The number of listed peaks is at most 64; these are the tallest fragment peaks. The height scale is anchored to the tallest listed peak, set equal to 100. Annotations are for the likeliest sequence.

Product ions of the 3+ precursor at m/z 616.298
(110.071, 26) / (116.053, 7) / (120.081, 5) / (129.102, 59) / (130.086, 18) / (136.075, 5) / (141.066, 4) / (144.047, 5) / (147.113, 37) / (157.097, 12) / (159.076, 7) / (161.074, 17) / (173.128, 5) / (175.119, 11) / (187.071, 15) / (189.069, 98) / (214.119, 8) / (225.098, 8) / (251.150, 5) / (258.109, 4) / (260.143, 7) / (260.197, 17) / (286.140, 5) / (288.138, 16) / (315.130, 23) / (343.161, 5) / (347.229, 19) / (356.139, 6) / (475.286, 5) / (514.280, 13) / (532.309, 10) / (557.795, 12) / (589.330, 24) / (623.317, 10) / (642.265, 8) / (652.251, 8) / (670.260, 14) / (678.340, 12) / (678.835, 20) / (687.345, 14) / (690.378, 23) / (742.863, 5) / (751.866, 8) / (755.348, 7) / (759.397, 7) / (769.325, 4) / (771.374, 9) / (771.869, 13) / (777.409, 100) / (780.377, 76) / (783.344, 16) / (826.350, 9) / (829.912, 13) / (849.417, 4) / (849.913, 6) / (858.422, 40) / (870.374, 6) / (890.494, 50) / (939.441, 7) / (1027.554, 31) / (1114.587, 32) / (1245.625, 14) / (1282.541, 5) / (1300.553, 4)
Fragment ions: 110.071 [imm H], 129.102 [y(1)-H2O], 130.086 [y(1)-NH3], 141.066 [int TG-H2O], 147.113 [y(1)], 157.097 [int GV], 159.076 [int TG], 161.074 [a(2)], 187.071 [int GE], 189.069 [b(2)], 214.119 [int GVG], 225.098 [int SH], 251.150 [int HI], 258.109 [int EQ], 260.143 [a(3)], 260.197 [y(2)], 286.140 [int VGE], 288.138 [b(3)], 315.130 [int GEQ], 343.161 [int GVGE], 347.229 [y(3)], 356.139 [int MSH], 475.286 [y(5)], 514.280 [y(11)++], 532.309 [y(6)], 557.795 [y(12)++], 589.330 [y(7)], 623.317 [y(13)++], 678.340 [y(14)-H2O++], 678.835 [y(14)-NH3++], 687.345 [y(14)++], 690.378 [y(8)], 742.863 [y(15)-H2O++], 751.866 [y(15)++], 759.397 [y(9)-H2O], 771.374 [y(16)-H2O++], 771.869 [y(16)-NH3++], 777.409 [y(9)], 780.377 [y(16)++], 829.912 [y(17)++], 849.417 [y(18)-H2O++], 849.913 [y(18)-NH3++], 858.422 [y(18)++], 890.494 [y(10)], 1027.554 [y(11)], 1114.587 [y(12)], 1245.625 [y(13)]
Proposed sequence: MGVGEQMSHISTGGGASLK
Reliability: very high
Other candidates: none
Modifications: none | Formula: C75H127N23O27S2 | Monoisotopic mass: 1845.8713 Da | Explained intensity: 89% | Bonds covered: 17 of 18 | Neutral mass: 1845.872 Da | Residues the ladder does not order: G15-A16

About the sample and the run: Digestion was done with trypsin. The instrument in this experiment was Orbitrap Exploris 480; ions were fragmented by HCD.